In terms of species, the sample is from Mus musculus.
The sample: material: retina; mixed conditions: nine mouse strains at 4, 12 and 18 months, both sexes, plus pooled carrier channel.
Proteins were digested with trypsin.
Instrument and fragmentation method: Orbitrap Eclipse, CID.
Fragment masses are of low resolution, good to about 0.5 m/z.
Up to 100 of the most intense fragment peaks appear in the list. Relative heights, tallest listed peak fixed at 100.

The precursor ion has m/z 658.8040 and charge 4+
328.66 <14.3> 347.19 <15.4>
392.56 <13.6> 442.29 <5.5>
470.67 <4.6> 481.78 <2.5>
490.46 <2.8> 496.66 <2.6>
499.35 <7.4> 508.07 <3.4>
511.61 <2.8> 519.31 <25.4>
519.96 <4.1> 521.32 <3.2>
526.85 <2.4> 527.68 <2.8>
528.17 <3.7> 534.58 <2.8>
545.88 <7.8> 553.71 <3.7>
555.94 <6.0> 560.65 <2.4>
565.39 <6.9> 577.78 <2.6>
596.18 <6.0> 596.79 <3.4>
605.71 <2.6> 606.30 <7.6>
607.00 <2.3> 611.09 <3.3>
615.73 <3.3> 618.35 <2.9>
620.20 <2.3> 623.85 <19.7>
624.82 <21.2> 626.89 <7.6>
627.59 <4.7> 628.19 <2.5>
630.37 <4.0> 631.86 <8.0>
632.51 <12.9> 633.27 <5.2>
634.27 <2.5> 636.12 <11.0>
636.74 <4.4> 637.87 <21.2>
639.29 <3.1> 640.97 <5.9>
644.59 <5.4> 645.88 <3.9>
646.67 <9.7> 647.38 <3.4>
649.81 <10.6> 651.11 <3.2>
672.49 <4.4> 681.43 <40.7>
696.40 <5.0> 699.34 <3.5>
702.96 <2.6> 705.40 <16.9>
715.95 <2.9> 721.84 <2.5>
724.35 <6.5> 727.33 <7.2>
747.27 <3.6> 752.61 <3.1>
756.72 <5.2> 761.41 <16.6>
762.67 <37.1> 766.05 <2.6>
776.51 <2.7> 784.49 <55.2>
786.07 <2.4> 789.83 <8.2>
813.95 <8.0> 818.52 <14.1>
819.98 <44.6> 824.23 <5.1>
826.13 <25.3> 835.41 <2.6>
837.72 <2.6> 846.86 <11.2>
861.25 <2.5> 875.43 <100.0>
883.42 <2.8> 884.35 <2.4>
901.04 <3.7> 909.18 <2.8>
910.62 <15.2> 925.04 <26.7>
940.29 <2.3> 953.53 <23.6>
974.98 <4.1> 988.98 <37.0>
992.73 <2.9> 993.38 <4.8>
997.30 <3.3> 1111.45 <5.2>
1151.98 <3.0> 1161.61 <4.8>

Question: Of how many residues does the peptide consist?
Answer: Peptide length = 24 residues.

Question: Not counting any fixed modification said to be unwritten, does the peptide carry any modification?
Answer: Yes, the peptide has a TMTpro tag on the N-terminus, carbamidomethylation on C7 and carbamidomethylation on C11.

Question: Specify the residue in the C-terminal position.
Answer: R = arginine.

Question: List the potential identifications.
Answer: [TMTpro]-GREPASC[Carbamidomethyl]EGLC[Carbamidomethyl]GGGGVGAHGDGDR [99%]

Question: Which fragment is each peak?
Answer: 347.19 is y3, 519.31 is y5, 328.66 is y6^2+, 784.49 is y8, 883.42 is y9, 647.38 is b3, 681.43 is b10^2+, 761.41 is b11^2+, 789.83 is b12^2+, 818.52 is b13^2+, 846.86 is b14^2+, 875.43 is b15^2+, 925.04 is b16^2+, 953.53 is b17^2+, 988.98 is b18^2+, 762.67 is b21^3+

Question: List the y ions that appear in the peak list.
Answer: y3, y5, y6, y8 and y9.

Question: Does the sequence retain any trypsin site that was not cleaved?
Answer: 1, located after R2.

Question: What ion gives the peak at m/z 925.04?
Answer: m/z 925.04 is identified as b16^2+, representing the first 16 residues (GREPASCEGLCGGGGV), charge 2+.

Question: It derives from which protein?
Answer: Myosin light chain kinase, smooth muscle (Mylk, Q6PDN3), residues 810 to 833.